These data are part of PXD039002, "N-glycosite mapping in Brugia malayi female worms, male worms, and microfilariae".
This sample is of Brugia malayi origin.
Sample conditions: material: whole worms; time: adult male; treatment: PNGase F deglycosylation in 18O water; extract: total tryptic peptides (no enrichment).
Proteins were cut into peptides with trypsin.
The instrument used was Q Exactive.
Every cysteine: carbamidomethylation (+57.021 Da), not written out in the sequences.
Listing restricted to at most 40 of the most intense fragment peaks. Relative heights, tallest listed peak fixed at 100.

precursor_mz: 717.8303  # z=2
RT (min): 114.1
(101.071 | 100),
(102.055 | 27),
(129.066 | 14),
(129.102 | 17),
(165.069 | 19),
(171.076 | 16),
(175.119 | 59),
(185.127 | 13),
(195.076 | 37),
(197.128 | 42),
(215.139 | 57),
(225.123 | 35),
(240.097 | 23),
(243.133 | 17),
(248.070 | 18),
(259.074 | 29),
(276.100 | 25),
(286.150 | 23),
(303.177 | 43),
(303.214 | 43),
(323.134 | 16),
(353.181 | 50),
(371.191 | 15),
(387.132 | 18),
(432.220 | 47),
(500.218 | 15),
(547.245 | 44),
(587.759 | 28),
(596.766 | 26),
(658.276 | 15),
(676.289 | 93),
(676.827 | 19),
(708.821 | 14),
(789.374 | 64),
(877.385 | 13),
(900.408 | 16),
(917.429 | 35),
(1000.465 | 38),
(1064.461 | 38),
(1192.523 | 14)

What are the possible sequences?
ELQM(+15.99)QIEDEQR
Confidence: near certain, 99%

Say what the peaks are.
immonium Q at 101.071 | a1 at 102.055 | y1 at 175.119 | a2 at 215.139 | b2-18 at 225.123 | b2 at 243.133 | QM(+15.99) internal at 276.100 | y2-17 at 286.150 | y2 at 303.177 | b3-18 at 353.181 | b3 at 371.191 | y3 at 432.220 | b4-18 at 500.218 | y4 at 547.245 | y9-18(2+) at 587.759 | y9(2+) at 596.766 | y5-18 at 658.276 | y5 at 676.289 | prec-18(2+) at 708.821 | y6 at 789.374 | y7-17 at 900.408 | y7 at 917.429 | y8-64 at 1000.465 | y8 at 1064.461 | y9 at 1192.523

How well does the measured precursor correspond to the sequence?
With a calculated m/z of 717.8301, the error comes to +0.3 ppm.

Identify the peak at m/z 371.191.
Peak m/z 371.191 -> b3: the first 3 residues (ELQ), charge 1+.